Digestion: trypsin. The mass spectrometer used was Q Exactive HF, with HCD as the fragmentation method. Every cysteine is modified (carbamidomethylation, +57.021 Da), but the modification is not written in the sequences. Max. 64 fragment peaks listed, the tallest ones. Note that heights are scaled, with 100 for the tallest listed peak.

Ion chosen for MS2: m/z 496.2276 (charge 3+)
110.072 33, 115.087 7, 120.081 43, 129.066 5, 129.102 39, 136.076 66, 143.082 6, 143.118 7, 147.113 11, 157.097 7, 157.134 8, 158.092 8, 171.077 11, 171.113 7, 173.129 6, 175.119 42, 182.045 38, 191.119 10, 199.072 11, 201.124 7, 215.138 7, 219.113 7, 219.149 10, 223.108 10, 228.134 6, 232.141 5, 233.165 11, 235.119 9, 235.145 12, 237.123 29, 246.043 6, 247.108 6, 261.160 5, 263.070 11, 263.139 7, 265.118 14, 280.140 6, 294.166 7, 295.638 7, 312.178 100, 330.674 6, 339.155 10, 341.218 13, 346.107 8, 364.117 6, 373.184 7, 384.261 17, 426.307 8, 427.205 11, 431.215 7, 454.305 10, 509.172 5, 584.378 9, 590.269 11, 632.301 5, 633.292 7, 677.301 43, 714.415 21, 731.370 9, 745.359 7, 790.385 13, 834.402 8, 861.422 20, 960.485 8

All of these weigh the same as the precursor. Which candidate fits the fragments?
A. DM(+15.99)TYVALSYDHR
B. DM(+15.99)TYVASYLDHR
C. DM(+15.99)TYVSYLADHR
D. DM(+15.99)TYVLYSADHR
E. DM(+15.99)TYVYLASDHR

It's A: DM(+15.99)TYVALSYDHR. Tally of matched b and y ions: 13 for A, 9 for B, 8 for C, 8 for D and 8 for E.

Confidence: confident, 99%
Interpreted peaks:
y1 +R 175.119
y2 +H 312.178
y3 +D 427.205
y4 +Y 590.269
y4(2+) 295.638
y5 +S 677.301
y5(2+) 339.155
y6 +L 790.385
y7 +A 861.422
y7(2+) 431.215
y8 +V 960.485
b2 +DM(+15.99) 263.070
b3 +T 364.117
y1-17 158.092
y2-18 294.166
b2-64 199.072
b3-18 346.107
b4-18 509.172
b6-64 633.292
int. VA-28 143.118
int. VA 171.113
int. LS-28 173.129
int. LS 201.124
int. YV-28 235.145
int. TY-28 237.123
int. TY-18 247.108
int. YV 263.139
int. TY 265.118
Imm-H 110.072
Imm-Y 136.076